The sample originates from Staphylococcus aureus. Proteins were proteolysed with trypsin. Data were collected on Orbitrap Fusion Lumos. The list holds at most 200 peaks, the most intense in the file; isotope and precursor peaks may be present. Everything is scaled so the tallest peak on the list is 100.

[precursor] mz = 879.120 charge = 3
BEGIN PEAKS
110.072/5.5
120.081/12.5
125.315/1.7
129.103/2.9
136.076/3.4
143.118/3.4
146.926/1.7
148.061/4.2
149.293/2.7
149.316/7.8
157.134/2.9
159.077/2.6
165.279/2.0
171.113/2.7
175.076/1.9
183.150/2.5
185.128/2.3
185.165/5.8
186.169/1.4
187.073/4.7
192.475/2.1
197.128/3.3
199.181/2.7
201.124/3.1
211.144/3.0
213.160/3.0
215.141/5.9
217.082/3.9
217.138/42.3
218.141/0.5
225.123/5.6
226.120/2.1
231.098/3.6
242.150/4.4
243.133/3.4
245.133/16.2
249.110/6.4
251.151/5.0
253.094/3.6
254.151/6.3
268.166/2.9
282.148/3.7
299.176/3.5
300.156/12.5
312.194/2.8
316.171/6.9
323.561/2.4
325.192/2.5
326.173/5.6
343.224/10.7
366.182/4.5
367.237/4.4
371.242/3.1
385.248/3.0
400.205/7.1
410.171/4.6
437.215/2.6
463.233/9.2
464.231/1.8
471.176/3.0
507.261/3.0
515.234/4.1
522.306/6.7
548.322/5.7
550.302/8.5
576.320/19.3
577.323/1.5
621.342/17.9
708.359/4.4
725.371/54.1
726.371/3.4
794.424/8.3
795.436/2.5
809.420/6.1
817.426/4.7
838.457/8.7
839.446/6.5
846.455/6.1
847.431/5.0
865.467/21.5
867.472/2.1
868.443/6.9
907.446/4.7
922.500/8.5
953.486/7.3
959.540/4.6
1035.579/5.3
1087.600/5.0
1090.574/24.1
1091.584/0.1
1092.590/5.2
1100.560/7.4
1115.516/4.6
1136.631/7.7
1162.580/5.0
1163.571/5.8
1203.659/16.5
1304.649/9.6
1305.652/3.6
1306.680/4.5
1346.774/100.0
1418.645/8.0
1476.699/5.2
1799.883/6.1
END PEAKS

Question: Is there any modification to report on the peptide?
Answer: None.

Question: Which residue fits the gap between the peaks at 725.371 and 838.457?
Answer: Measured gap 113.086 versus residue mass 113.084: a match to leucine or isoleucine (L/I).

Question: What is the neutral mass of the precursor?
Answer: 2634.338 Da, calculated as (m/z − 1.00728) × 3.

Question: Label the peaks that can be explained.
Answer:
400.205 y3 +HLM
515.234 y4 +D
725.371 y6 +PI
838.457 y7 +I
953.486 y8 +D
1100.560 y9 +F
1304.649 y11 +GF
245.133 b2 +MI
316.171 b3 +A
794.424 b7
865.467 b8 +A
1090.574 b10 +PQ
1203.659 b11 +I
249.110 y4-18^2
217.138 a2
299.176 int. IQG
300.156 int. ALD
326.173 int. DIP
366.182 int. DLH
410.171 int. FFD
437.215 int. DLHA
463.233 int. PIDH
576.320 int. PIDHL
110.072 imm(H)
120.081 imm(F)
218.141 a2 iso1
577.323 int. PIDHL iso1
726.371 y6 iso1
1091.584 b10 iso1
1305.652 y11 iso1

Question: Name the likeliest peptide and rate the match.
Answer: MIALDLHAPQIQGFFDIPIDHLM (0.99)